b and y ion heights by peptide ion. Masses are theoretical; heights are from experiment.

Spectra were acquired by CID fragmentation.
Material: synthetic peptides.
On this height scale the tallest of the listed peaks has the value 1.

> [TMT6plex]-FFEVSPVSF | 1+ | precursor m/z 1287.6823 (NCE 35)
BEGIN PEAKS
839.450 1.000 "b5+"
653.350 0.630 "b3+"
752.418 0.620 "b4+"
1122.603 0.530 "b8+"
1035.571 0.460 "b7+"
524.307 0.110 "b2+"
936.503 0.050 "b6+"
377.239 0.040 "b1+"
911.451 0.030 "y8+"
449.239 0.010 "y4+"
END PEAKS

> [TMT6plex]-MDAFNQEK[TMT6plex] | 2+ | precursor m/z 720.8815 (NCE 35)
BEGIN PEAKS
476.238 1.000 "b2+"
965.525 0.870 "y6+"
376.276 0.340 "y1+"
1065.487 0.300 "b7+"
1080.552 0.240 "y7+"
894.488 0.230 "y5+"
694.343 0.220 "b4+"
747.420 0.220 "y4+"
547.275 0.190 "b3+"
361.211 0.150 "b1+"
505.318 0.150 "y2+"
633.377 0.150 "y3+"
808.386 0.140 "b5+"
936.445 0.110 "b6+"
END PEAKS

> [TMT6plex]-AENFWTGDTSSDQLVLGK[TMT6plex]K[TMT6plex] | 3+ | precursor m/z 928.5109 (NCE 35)
BEGIN PEAKS
903.639 1.000 "y4+"
790.555 0.938 "y3+"
1150.537 0.580 "b8+"
877.441 0.556 "b5+"
691.361 0.420 "b4+"
1002.708 0.395 "y5+"
376.276 0.370 "y1+"
1540.675 0.358 "b12+"
1204.629 0.333 "b18++"
978.488 0.309 "b6+"
544.293 0.210 "b3+"
452.323 0.185 "y4++"
1177.641 0.185 "y17++"
430.250 0.148 "b2+"
1047.086 0.148 "y15++"
395.781 0.136 "y3++"
723.458 0.136 "y9++"
1115.792 0.136 "y6+"
954.046 0.123 "y14++"
1243.850 0.123 "y7+"
1251.584 0.123 "b9+"
1035.510 0.111 "b7+"
1242.163 0.086 "y18++"
1338.616 0.086 "b10+"
679.942 0.074 "y8++"
301.207 0.062 "b1+"
1668.734 0.062 "b13+"
501.857 0.049 "y5++"
558.399 0.049 "y6++"
1425.648 0.049 "b11+"
875.012 0.037 "y12++"
1120.620 0.037 "y16++"
1358.877 0.037 "y8+"
1445.909 0.037 "y9+"
1532.941 0.037 "y10+"
1781.818 0.037 "b14+"
1880.886 0.037 "b15+"
1993.970 0.037 "b16+"
1633.989 0.025 "y11+"
1806.037 0.025 "y13+"
1749.016 0.012 "y12+"
END PEAKS

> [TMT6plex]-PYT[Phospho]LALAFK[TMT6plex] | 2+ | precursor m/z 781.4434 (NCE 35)
BEGIN PEAKS
891.586 1.000 "y6+"
594.381 0.460 "y3+"
707.465 0.440 "y4+"
523.344 0.360 "y2+"
855.422 0.300 "b5+"
968.506 0.230 "b6+"
376.276 0.210 "y1+"
490.286 0.170 "b2+"
1039.543 0.140 "b7+"
1186.611 0.070 "b8+"
1235.664 0.070 "y8+"
671.300 0.020 "b3+"
1072.600 0.020 "y7+"
784.384 0.010 "b4+"
END PEAKS